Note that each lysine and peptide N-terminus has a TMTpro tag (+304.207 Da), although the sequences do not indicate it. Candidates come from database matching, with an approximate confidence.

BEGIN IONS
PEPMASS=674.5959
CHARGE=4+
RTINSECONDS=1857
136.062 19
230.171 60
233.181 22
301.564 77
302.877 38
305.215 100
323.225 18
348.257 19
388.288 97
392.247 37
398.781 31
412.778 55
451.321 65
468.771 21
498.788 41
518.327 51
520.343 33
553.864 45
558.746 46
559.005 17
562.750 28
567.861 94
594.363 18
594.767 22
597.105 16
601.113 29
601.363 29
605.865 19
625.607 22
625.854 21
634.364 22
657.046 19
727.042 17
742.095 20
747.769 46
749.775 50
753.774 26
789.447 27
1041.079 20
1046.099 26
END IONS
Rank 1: SKPNVPAES[Phospho]RS[Phospho]RS[Phospho]K
Match probability: 0.40
Neutral mass: 2694.354 Da
Interpreted peaks:
intact tag 305.215
b5++ 567.861
y1 451.321
b2++ 412.778
b4++ 518.327
b1 392.247
y2-H3PO4 520.343

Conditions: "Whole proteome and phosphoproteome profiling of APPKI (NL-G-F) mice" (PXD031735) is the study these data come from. Sample species: Mus musculus. Sample details: material: brain. Proteins were subjected to digestion with trypsin. MS2 spectra: HCD, acquired on Q Exactive HF.